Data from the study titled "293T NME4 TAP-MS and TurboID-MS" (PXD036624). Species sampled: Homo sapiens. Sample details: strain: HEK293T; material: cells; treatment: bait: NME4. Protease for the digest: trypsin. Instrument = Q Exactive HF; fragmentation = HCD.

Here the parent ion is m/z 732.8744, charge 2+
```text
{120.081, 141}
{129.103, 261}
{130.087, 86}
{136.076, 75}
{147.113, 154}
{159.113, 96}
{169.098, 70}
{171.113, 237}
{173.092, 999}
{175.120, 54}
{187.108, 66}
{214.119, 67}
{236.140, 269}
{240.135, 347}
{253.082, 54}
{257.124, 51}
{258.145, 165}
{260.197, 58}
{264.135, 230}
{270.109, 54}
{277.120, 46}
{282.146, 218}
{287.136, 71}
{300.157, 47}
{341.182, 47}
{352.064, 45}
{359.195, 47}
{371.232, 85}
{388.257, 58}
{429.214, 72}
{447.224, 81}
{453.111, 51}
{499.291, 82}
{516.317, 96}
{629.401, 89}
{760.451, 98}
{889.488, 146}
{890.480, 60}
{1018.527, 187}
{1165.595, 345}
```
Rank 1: [Acetyl]-EKFEEMIQQIK
Est. probability: 90%
PTMs: acetylation on the N-terminus
Share of listed intensity explained: 42%
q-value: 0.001
Taxon: Homo sapiens
Observed mass: 1463.734 Da
Stretches of unproven order: E1-K2
Marked peaks: 120.081 [imm(F)]; 129.103 [y1-H2O]; 130.087 [y1-NH3]; 147.113 [y1]; 260.197 [y2]; 282.146 [b2-H2O]; 300.157 [b2]; 371.232 [y3-NH3]; 388.257 [y3]; 429.214 [b3-H2O]; 447.224 [b3]; 499.291 [y4-NH3]; 516.317 [y4]; 629.401 [y5]; 760.451 [y6]; 889.488 [y7]; 1018.527 [y8]; 1165.595 [y9]